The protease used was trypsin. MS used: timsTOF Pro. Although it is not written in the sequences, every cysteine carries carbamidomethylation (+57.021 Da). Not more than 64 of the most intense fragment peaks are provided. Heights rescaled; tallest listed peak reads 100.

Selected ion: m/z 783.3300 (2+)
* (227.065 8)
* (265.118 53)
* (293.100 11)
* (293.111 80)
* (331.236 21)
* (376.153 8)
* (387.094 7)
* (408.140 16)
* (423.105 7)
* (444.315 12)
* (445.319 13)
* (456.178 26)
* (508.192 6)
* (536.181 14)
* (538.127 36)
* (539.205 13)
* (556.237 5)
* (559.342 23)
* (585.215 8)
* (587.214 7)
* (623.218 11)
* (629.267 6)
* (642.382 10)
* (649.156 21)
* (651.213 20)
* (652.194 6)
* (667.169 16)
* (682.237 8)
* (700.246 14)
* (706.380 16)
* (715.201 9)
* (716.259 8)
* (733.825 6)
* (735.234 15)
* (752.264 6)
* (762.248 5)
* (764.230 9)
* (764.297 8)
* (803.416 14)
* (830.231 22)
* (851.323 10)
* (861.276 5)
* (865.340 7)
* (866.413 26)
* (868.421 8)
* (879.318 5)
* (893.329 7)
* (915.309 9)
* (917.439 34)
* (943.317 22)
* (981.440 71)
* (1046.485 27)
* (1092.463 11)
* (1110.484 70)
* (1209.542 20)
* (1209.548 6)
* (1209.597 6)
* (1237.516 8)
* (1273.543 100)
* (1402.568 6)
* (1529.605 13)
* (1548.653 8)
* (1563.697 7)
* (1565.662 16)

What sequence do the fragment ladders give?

The 2+ precursor ion, m/z 783.3300, has neutral mass 1564.645 Da.

Take water plus a proton (19.018) as the start and read the y series from the C-terminus:
y? 331.236: +312.218 = a mass that would fit R + R
y? 444.315: +113.079 = L/I
y? 559.342: +115.027 = D
y? 706.380: +147.038 = M(+15.99)
y? 866.413: +160.033 = C(+57.02)
y? 981.440: +115.027 = D
y? 1110.484: +129.044 = E
y? 1273.543: +163.059 = Y
y? 1402.568: +129.025 = E
From the final y ion to the full peptide (MH+): 163.08 = Y

The b ions, taken from the N-terminus, build up from a proton (1.007):
b2 293.111: +292.104 = a gap consistent with E + Y
b3 456.178: +163.067 = Y
b4 585.215: +129.037 = E
b5 700.246: +115.031 = D

The steps fix YEYEDCM(+15.99)DL<gap 312.218>, where a mass stands for residues that they leave open. L is written for L/I.

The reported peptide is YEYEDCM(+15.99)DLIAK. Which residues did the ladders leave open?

- IAK: calculated 312.216, observed 312.218
Peptide mass: 1564.643 Da (calculated).

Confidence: 99%
Peak identities: y3 (331.236); y4 (444.315); y5 (559.342); y6 (706.380); y7 (866.413); y8 (981.440); y9 (1110.484); y10 (1273.543); y11 (1402.568); b2 (293.111); b3 (456.178); b4 (585.215); b5 (700.246); y6-CH4SO (642.382); y8-CH4SO (917.439); y9-CH4SO (1046.485); y9-H2O (1092.463); y10-CH4SO (1209.542); b5-H2O (682.237); b7-CH4SO (943.317); a2 (265.118); int M(+15.99)DL (376.153); int YED (408.140); int CM(+15.99)DL (536.181); int DCM(+15.99)D (538.127)